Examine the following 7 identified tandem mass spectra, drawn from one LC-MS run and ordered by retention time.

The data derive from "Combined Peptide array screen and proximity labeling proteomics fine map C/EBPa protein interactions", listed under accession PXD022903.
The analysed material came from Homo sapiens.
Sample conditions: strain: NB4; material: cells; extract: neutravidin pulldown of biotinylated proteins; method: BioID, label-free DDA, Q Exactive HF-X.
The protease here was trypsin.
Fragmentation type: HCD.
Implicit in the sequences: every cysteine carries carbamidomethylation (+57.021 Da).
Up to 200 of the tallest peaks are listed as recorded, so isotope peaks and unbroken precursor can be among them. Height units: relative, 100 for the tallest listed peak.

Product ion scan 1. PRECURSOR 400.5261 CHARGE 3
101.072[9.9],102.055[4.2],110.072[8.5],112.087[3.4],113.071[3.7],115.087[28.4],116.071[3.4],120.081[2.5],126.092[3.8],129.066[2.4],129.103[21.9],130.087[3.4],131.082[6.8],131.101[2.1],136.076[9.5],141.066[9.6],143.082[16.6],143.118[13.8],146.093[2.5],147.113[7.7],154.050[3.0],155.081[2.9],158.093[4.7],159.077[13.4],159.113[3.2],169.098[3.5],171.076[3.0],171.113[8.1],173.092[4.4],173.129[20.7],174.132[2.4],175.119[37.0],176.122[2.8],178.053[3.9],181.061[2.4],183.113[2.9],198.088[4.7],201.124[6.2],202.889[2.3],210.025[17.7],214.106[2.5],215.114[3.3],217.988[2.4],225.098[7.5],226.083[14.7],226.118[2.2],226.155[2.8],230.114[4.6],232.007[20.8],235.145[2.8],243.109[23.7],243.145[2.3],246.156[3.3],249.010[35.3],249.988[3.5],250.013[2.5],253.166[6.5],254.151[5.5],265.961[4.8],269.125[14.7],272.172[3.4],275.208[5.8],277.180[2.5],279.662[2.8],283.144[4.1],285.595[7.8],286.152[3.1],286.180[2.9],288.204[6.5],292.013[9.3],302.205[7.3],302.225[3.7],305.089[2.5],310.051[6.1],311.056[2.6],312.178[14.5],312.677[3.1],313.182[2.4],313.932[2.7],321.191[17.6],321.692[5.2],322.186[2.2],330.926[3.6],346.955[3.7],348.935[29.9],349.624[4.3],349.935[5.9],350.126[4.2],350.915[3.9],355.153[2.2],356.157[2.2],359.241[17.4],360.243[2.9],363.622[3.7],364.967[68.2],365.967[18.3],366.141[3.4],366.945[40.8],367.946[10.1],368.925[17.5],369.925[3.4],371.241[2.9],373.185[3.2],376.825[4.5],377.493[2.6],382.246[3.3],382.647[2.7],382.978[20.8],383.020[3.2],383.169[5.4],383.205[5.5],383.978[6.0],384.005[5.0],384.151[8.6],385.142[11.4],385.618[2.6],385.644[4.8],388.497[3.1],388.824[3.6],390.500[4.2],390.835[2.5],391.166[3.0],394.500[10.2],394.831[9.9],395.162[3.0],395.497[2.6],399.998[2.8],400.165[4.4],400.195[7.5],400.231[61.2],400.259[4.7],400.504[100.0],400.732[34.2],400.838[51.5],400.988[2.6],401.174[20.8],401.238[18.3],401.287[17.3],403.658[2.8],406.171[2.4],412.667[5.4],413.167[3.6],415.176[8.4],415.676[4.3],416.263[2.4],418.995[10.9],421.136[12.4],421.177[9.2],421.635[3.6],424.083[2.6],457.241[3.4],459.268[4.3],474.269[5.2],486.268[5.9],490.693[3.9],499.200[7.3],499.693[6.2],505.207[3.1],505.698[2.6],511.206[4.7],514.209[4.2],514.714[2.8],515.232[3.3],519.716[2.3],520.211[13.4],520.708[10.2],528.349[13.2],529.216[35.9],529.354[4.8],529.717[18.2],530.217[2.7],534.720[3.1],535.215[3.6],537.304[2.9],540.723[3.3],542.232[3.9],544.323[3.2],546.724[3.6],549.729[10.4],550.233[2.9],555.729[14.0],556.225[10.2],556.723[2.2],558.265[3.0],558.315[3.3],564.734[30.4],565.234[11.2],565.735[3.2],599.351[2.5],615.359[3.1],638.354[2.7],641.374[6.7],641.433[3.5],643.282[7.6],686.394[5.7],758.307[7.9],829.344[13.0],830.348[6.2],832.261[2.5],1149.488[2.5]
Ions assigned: 175.119 [y1]; 312.178 [y2]; 214.106 [y3²⁺]; 542.232 [y4]; 643.282 [y5]; 758.307 [y6]; 829.344 [y7]; 415.176 [y7²⁺]; 515.232 [y9²⁺]; 171.113 [b2]; 158.093 [y1-NH3]; 406.171 [y7-H2O²⁺]; 254.151 [b3-H2O]; 143.118 [a2]; 110.072 [immonium H]; 112.087 [immonium R-NH3]; 176.122 [y1 13C]; 313.182 [y2 13C]; 415.676 [y7²⁺ 13C]; 830.348 [y7 13C]
Interpretation: VATVADTDDHR
How sure: highly likely
Modifications: none; Precursor error: -1.1 ppm; Backbone bonds with an ion: 8 of 10; Protein match: Lethal(3)malignant brain tumor-like protein 3 (L3MBTL3, Q96JM7); Taxon: Homo sapiens

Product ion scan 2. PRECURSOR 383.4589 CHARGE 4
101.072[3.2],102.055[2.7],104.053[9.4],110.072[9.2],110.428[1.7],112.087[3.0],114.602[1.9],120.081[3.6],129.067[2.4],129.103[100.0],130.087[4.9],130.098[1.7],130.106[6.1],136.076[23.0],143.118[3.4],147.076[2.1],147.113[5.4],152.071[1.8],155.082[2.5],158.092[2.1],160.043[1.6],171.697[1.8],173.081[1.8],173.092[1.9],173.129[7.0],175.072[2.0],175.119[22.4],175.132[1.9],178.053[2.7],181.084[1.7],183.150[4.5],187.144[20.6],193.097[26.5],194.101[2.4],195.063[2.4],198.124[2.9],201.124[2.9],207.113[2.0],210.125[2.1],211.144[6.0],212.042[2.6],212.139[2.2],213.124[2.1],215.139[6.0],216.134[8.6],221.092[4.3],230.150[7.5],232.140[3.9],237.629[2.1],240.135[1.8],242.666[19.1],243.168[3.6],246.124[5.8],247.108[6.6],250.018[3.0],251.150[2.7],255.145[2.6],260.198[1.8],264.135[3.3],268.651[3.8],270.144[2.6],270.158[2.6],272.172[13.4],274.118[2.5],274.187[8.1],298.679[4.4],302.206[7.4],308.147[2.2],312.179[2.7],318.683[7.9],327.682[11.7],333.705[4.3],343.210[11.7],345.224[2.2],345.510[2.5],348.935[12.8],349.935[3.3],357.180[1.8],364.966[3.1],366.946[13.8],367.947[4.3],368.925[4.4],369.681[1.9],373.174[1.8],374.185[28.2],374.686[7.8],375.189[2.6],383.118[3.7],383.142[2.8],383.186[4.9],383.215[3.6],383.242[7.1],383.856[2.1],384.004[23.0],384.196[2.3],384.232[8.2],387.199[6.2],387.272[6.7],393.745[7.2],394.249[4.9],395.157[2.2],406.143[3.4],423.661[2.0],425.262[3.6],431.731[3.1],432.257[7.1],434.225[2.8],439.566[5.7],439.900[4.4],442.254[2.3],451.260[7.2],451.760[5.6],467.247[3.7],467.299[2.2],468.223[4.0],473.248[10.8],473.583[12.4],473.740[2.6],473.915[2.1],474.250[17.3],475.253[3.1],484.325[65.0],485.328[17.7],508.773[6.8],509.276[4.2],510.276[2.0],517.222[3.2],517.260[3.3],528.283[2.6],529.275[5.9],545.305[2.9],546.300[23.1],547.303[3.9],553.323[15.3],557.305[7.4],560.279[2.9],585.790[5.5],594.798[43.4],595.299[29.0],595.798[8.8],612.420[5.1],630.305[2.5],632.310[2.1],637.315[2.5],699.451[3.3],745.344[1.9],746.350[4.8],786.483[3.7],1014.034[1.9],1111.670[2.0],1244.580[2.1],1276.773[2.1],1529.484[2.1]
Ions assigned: 175.119 [y1]; 274.187 [y2]; 387.272 [y3]; 484.325 [y4]; 242.666 [y4²⁺]; 612.420 [y5]; 699.451 [y6]; 786.483 [y7]; 393.745 [y7²⁺]; 451.260 [y8²⁺]; 508.773 [y9²⁺]; 594.798 [y11²⁺]; 439.566 [y12³⁺]; 473.248 [y13³⁺]; 215.139 [b2]; 630.305 [b6]; 373.174 [b7²⁺]; 158.092 [y1-NH3]; 467.299 [y4-NH3]; 442.254 [y8-H2O²⁺]; 585.790 [y11-H2O²⁺]; 187.144 [a2]; 112.087 [immonium R-NH3]; 243.168 [y4²⁺ 13C]; 394.249 [y7²⁺ 13C]; 439.900 [y12³⁺ 13C]; 451.760 [y8²⁺ 13C]; 473.583 [y13³⁺ 13C]; 473.915 [y13³⁺ 13C2]; 485.328 [y4 13C]; 509.276 [y9²⁺ 13C]; 595.299 [y11²⁺ 13C]; 595.798 [y11²⁺ 13C2]
Interpretation: LTKGDDDSSKPIVR
How sure: almost certain
Modifications: none; Precursor error: +1.0 ppm; Backbone bonds with an ion: 12 of 13; Protein match: GPALPP motifs-containing protein 1 (GPALPP1, Q8IXQ4); Taxon: Homo sapiens

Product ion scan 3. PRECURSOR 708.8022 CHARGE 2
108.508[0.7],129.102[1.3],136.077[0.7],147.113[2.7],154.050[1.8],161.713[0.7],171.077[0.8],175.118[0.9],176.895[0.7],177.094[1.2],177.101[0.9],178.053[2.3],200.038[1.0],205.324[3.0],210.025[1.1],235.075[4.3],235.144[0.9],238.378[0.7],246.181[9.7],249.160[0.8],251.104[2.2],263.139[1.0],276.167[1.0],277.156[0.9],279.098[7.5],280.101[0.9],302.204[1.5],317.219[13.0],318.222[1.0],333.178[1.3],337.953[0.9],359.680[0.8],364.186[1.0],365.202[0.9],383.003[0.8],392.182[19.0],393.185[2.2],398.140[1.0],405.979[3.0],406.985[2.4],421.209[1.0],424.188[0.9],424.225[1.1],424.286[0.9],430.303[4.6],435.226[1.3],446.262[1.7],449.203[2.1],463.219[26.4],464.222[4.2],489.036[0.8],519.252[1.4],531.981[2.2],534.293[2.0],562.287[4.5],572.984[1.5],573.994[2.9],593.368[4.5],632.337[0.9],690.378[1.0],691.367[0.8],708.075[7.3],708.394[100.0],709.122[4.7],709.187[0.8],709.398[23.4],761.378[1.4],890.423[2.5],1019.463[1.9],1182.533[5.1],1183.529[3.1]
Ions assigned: 175.118 [y1]; 276.167 [y2]; 519.252 [y4]; 632.337 [y5]; 761.378 [y6]; 890.423 [y7]; 1019.463 [y8]; 1182.533 [y9]; 235.075 [b2]; 398.140 [b3]; 171.077 [b2-CH4SO]; 136.077 [immonium Y]; 1183.529 [y9 13C]
Interpretation: SM[Oxidation]YEEEINETR
How sure: highly likely
Modifications: oxidation on M2; Precursor error: +1.7 ppm; Backbone bonds with an ion: 8 of 10; Protein match: Lamin-B1 (LMNB1, P20700); Taxon: Homo sapiens

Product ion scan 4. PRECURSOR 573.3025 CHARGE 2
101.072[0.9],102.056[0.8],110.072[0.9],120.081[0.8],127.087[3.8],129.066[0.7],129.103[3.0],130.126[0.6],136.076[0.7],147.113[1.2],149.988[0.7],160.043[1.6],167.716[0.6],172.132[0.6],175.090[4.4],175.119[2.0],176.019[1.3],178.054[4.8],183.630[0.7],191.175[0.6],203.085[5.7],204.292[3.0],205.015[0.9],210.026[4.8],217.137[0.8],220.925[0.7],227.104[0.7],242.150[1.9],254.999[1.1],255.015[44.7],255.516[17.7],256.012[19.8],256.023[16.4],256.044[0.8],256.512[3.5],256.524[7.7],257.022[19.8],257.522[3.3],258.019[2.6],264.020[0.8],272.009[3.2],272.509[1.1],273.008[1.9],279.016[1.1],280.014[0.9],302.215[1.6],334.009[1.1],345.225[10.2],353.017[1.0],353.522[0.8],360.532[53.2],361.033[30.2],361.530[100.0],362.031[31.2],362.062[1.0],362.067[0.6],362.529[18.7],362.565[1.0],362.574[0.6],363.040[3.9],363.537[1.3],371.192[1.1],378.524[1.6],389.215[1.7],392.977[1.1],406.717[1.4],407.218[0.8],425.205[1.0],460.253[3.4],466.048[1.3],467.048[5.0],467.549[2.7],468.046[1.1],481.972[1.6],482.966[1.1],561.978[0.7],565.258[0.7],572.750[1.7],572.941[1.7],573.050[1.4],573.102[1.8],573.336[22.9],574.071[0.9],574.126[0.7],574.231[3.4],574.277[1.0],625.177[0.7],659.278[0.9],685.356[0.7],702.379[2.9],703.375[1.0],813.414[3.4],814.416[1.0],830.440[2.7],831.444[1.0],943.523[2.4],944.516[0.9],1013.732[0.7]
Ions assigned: 147.113 [y1]; 389.215 [y3]; 460.253 [y4]; 702.379 [y6]; 830.440 [y7]; 943.523 [y8]; 203.085 [b2]; 129.103 [y1-H2O]; 685.356 [y6-NH3]; 813.414 [y7-NH3]; 406.717 [y7-H2O²⁺]; 175.090 [a2]; 101.072 [immonium Q]; 102.056 [immonium E]; 407.218 [y7-H2O²⁺ 13C]; 814.416 [y7-NH3 13C]; 831.444 [y7 13C]
Interpretation: AMLQEIANQK
How sure: highly likely
Modifications: none; Precursor error: -0.5 ppm; Backbone bonds with an ion: 6 of 9; Protein match: Histone deacetylase complex subunit SAP130 (SAP130, Q9H0E3); Taxon: Homo sapiens

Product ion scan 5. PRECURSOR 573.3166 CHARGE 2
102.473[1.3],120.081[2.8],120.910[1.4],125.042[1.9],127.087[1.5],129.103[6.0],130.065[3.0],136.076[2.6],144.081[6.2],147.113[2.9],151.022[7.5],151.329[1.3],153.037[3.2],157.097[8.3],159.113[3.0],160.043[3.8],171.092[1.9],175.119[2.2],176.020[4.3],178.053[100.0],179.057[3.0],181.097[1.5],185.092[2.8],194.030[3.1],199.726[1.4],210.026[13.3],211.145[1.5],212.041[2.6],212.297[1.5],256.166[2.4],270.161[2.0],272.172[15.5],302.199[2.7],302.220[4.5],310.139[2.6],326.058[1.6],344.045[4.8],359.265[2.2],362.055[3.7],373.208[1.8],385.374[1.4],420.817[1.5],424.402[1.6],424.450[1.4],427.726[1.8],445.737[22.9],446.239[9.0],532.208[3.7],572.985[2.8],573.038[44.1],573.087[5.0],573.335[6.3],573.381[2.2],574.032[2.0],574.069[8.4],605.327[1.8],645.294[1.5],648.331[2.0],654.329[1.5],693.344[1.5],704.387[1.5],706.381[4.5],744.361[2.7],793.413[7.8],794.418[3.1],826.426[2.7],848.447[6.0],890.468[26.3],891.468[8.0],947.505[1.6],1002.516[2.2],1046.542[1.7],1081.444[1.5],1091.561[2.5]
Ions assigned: 147.113 [y1]; 359.265 [y3]; 605.327 [y5]; 706.381 [y6]; 793.413 [y7]; 890.468 [y8]; 445.737 [y8²⁺]; 157.097 [b2]; 256.166 [b3]; 654.329 [b7-H2O]; 129.103 [a2]; 532.208 [internal-PSTMD]; 645.294 [internal-PSTMDL]; 446.239 [y8²⁺ 13C]; 794.418 [y7 13C]; 891.468 [y8 13C]
Interpretation: VGVPSTMDLVK
How sure: almost certain
Modifications: none; Precursor error: +2.1 ppm; Backbone bonds with an ion: 7 of 10; Protein match: ATP-dependent RNA helicase DDX50 (DDX50, Q9BQ39); Taxon: Homo sapiens

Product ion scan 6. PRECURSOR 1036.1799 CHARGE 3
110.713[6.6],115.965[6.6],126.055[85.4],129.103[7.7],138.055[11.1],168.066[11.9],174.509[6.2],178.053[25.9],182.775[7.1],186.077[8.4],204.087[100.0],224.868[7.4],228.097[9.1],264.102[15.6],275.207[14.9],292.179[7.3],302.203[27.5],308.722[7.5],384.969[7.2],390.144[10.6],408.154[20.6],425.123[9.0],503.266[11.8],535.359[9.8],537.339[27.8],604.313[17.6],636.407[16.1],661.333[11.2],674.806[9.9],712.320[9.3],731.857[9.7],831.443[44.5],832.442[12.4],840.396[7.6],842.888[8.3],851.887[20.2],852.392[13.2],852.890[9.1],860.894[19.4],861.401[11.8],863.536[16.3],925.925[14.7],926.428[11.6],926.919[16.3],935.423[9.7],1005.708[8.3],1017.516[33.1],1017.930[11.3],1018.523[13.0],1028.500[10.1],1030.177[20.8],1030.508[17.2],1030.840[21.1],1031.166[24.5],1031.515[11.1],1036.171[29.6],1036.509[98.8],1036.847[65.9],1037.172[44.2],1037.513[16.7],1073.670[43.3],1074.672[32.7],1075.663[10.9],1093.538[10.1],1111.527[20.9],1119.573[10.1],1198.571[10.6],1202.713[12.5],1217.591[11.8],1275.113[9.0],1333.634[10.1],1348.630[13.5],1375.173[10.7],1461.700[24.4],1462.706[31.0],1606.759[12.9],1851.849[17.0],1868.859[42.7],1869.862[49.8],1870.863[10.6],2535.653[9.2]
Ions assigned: 275.207 [y2]; 535.359 [y4]; 636.407 [y5]; 863.536 [y7]; 1073.670 [y9]; 537.339 [y9²⁺]; 1202.713 [y10]; 1111.527 [b11]; 1198.571 [b12]; 851.887 [b17²⁺]; 129.103 [y1-H2O]; 228.097 [b3-H2O]; 1030.177 [parent-H2O³⁺]; 1036.171 [parent³⁺]; 852.392 [b17²⁺ 13C]; 852.890 [b17²⁺ 13C2]; 1030.508 [parent-H2O³⁺ 13C]; 1030.840 [parent-H2O³⁺ 13C2]; 1031.166 [parent-H2O³⁺ 13C3]; 1036.509 [parent³⁺ 13C]; 1036.847 [parent³⁺ 13C2]; 1037.172 [parent³⁺ 13C3]; 1074.672 [y9 13C]
Interpretation: ASSISLDHNSVSSSSENSDEPLNLTFIKK
How sure: highly likely
Modifications: none; Precursor error: +2.5 ppm; Backbone bonds with an ion: 9 of 28; Protein match: Zinc finger E-box-binding homeobox 2 (ZEB2, O60315); Taxon: Homo sapiens

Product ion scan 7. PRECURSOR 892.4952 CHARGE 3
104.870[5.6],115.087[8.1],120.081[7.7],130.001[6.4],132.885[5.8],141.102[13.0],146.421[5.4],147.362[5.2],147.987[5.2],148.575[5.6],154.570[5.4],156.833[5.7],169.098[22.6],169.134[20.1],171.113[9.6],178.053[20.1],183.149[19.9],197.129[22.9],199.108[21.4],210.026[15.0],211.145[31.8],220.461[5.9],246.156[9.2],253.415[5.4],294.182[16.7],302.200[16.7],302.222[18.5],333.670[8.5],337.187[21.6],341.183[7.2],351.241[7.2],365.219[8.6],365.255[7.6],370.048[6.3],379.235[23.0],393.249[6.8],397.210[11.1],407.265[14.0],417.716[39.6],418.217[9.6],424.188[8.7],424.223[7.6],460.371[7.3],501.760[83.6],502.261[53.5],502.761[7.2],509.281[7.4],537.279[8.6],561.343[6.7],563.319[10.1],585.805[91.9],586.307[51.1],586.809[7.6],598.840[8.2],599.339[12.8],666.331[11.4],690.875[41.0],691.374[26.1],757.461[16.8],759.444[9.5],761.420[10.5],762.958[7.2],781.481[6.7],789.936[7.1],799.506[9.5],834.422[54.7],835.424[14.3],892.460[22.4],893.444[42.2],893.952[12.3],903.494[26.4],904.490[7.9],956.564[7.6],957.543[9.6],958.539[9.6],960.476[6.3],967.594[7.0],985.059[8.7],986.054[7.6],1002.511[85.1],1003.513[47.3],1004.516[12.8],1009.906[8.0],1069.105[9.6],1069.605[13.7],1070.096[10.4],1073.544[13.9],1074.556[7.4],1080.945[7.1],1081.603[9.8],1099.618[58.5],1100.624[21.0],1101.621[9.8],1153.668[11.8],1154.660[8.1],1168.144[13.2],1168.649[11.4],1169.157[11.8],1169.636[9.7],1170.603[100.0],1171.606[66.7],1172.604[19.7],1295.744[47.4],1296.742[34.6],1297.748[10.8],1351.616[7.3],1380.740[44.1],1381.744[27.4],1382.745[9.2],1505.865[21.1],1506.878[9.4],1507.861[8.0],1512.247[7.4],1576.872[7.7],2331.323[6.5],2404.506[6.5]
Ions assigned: 246.156 [y2]; 666.331 [y6]; 333.670 [y6²⁺]; 834.422 [y8]; 417.716 [y8²⁺]; 1002.511 [y10]; 501.760 [y10²⁺]; 1073.544 [y11]; 537.279 [y11²⁺]; 1170.603 [y12]; 585.805 [y12²⁺]; 1380.740 [y14]; 690.875 [y14²⁺]; 1576.872 [y16]; 985.059 [y20²⁺]; 1069.105 [y22²⁺]; 1168.144 [y24²⁺]; 341.183 [b4]; 903.494 [b10]; 1099.618 [b12]; 1295.744 [b14]; 1505.865 [b16]; 1081.603 [b12-H2O]; 115.087 [a2]; 141.102 [internal-AP-CO]; 169.098 [internal-AP]; 169.134 [internal-PV-CO]; 171.113 [internal-PT-CO]; 183.149 [internal-PL-CO]; 197.129 [internal-PV]; 199.108 [internal-PT]; 211.145 [internal-PL]; 294.182 [internal-PVP]; 337.187 [internal-PAPA]; 365.219 [internal-PAPV]; 379.235 [internal-PLPA]; 393.249 [internal-PVPV]; 397.210 [internal-PTPT]; 407.265 [internal-PVPL]; 561.343 [internal-PAPVPV]; 563.319 [internal-PTPAPV]; 418.217 [y8²⁺ 13C]; 502.261 [y10²⁺ 13C]; 502.761 [y10²⁺ 13C2]; 586.307 [y12²⁺ 13C]; 586.809 [y12²⁺ 13C2]; 691.374 [y14²⁺ 13C]; 835.424 [y8 13C]; 904.490 [b10 13C]; 1003.513 [y10 13C]; 1004.516 [y10 13C2]; 1069.605 [y22²⁺ 13C]; 1074.556 [y11 13C]; 1100.624 [b12 13C]; 1101.621 [b12 13C2]; 1168.649 [y24²⁺ 13C]; 1169.157 [y24²⁺ 13C2]; 1171.606 [y12 13C]; 1172.604 [y12 13C2]; 1296.742 [b14 13C]; 1297.748 [b14 13C2]; 1381.744 [y14 13C]; 1382.745 [y14 13C2]; 1506.878 [b16 13C]
Interpretation: AAPTPTPAPVPVPVPLPAPAPAPHGEAR
How sure: highly likely
Modifications: none; Precursor error: +1.6 ppm; Backbone bonds with an ion: 12 of 27; Protein match: Msx2-interacting protein (SPEN, Q96T58); Taxon: Homo sapiens